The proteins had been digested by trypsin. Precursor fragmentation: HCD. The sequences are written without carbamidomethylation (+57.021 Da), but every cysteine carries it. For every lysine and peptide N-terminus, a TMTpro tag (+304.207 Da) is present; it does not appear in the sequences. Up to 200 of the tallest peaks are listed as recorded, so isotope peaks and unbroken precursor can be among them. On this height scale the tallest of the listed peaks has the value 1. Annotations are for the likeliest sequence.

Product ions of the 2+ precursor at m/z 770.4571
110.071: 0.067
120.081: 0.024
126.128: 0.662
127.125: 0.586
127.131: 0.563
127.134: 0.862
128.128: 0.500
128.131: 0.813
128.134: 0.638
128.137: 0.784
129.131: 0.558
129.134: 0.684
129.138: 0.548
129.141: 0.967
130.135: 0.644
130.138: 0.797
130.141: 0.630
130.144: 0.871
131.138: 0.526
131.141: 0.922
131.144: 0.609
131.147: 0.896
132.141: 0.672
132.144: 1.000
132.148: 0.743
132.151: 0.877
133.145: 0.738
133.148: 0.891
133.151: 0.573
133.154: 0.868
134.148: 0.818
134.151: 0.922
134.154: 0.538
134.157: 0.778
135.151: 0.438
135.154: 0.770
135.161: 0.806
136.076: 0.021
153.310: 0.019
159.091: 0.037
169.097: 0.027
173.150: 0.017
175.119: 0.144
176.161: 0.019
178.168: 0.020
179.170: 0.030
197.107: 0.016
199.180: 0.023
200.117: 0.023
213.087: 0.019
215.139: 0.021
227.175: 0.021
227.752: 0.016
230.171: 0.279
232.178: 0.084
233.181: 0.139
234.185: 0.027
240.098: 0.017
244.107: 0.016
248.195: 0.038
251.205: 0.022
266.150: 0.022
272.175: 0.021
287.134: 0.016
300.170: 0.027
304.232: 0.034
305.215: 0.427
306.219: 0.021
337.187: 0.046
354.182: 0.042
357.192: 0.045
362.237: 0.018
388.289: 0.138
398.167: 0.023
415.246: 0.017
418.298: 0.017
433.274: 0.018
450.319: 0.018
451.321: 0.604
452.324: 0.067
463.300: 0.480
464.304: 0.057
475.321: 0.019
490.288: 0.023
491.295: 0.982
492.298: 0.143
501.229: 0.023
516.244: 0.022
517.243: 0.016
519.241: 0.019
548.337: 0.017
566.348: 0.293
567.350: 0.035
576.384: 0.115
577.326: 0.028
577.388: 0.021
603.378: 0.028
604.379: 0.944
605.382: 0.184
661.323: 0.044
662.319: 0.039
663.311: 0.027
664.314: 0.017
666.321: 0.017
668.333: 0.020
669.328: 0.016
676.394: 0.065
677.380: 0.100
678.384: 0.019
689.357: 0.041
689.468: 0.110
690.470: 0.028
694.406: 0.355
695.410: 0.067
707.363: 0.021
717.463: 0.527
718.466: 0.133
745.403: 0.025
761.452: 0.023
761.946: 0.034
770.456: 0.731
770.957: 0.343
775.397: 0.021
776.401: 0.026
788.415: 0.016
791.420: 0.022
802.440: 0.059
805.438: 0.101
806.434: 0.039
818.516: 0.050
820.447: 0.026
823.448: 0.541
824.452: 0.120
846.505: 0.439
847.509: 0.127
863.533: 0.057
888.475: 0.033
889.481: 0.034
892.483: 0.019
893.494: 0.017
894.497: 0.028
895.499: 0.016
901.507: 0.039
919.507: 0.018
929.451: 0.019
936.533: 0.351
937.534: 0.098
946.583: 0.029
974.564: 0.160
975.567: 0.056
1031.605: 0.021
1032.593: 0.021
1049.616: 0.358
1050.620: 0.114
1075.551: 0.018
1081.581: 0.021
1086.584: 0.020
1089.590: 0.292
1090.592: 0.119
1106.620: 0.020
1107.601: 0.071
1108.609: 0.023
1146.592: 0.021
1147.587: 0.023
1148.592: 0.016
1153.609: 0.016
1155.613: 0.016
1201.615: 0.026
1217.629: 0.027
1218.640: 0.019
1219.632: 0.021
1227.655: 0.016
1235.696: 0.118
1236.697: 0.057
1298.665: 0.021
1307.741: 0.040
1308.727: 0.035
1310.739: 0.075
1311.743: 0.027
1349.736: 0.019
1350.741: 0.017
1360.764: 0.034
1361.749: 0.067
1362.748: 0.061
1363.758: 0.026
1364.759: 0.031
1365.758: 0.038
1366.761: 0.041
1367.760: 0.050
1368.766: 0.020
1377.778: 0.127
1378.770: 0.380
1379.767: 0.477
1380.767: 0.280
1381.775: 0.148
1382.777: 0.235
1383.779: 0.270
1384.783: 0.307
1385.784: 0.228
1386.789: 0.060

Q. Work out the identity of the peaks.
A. [(451.32, "y1+ +K"), (566.35, "y2+ +D"), (694.41, "y3+ +Q"), (823.45, "y4+ +E"), (936.53, "y5+ +I"), (1049.62, "y6+ +L"), (491.30, "b1+ +W"), (604.38, "b2+ +L"), (717.46, "b3+ +I"), (846.51, "b4+ +E"), (974.56, "b5+ +Q"), (1089.59, "b6+ +D"), (548.34, "y2-H2O+"), (676.39, "y3-H2O+"), (677.38, "y3-NH3+"), (805.44, "y4-H2O+"), (919.51, "y5-NH3+"), (1031.61, "y6-H2O+"), (1032.59, "y6-NH3+"), (463.30, "a1+"), (576.38, "a2+"), (689.47, "a3+"), (818.52, "a4+"), (761.45, "precursor-H2O++"), (761.95, "precursor-NH3++"), (770.46, "precursor++"), (199.18, "int(LI-CO)"), (227.18, "int(LI)"), (159.09, "immonium W"), (305.22, "whole tag"), (126.13, "reporter"), (127.13, "reporter"), (127.13, "reporter"), (127.13, "reporter"), (128.13, "reporter"), (128.13, "reporter"), (128.13, "reporter"), (128.14, "reporter"), (129.13, "reporter"), (129.13, "reporter"), (129.14, "reporter"), (129.14, "reporter"), (130.14, "reporter"), (130.14, "reporter"), (130.14, "reporter"), (130.14, "reporter"), (131.14, "reporter"), (131.14, "reporter"), (131.14, "reporter"), (131.15, "reporter"), (132.14, "reporter"), (132.14, "reporter"), (132.15, "reporter"), (132.15, "reporter"), (133.15, "reporter"), (133.15, "reporter"), (133.15, "reporter"), (133.15, "reporter"), (134.15, "reporter"), (134.15, "reporter"), (134.15, "reporter"), (134.16, "reporter"), (135.15, "reporter"), (135.15, "reporter"), (135.16, "reporter"), (306.22, "whole tag 13C"), (452.32, "y1+ 13C"), (464.30, "a1+ 13C"), (492.30, "b1+ 13C"), (567.35, "y2+ 13C"), (577.39, "a2+ 13C"), (605.38, "b2+ 13C"), (678.38, "y3-NH3+ 13C"), (690.47, "a3+ 13C"), (695.41, "y3+ 13C"), (718.47, "b3+ 13C"), (770.96, "precursor++ 13C"), (824.45, "y4+ 13C"), (847.51, "b4+ 13C"), (937.53, "y5+ 13C"), (975.57, "b5+ 13C"), (1050.62, "y6+ 13C"), (1090.59, "b6+ 13C")]

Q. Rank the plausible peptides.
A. WLIEQDK
Confidence: almost certain

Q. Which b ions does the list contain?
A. b1, b2, b3, b4, b5 and b6.

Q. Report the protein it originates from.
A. Pumilio homolog 3 (PUM3, Q15397), residues 560 to 566.

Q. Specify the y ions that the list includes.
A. y1, y2, y3, y4, y5 and y6.